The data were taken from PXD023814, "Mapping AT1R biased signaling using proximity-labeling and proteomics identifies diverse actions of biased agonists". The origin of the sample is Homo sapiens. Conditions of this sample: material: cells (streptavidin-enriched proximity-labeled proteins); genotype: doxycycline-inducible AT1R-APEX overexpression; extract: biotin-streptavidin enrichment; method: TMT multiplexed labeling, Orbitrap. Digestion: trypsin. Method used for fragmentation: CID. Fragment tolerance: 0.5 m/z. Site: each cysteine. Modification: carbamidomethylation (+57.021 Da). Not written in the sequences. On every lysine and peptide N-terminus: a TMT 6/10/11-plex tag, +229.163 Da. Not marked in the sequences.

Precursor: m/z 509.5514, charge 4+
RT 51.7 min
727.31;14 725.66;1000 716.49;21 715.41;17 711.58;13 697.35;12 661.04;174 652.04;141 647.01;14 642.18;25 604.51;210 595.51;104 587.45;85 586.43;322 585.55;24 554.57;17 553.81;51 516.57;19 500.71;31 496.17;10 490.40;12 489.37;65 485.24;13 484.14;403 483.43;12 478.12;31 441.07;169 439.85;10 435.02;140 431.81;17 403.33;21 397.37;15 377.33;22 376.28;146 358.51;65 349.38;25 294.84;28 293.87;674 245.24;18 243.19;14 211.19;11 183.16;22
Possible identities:
1) HTPDVVLDTLEPLK	very strong, 99%
Chemical formula: C87[13C]8H157N19[15N]2O27 | Precursor mass error: -0.1 ppm | Backbone bonds with an ion: 6 of 13 | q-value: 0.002 | Protein match: SLIT-ROBO Rho GTPase-activating protein 2 (SRGAP2, O75044) | Residues: 968-981 | Species: Homo sapiens | Neutral mass: 2034.176 Da | Order not shown by the fragments: H1-D8
Assignments: y3^2 = 293.87; y1 = 376.28; y1 M+1 = 377.33; y2 = 489.37; y2 M+1 = 490.40; b8^2 = 553.81; y3 = 586.43; y3 M+1 = 587.45; b9-18^2 = 595.51; b9^2 = 604.51; b10-18^2 = 652.04; b10^2 = 661.04; b11-18^2 = 716.49; b11^2 = 725.66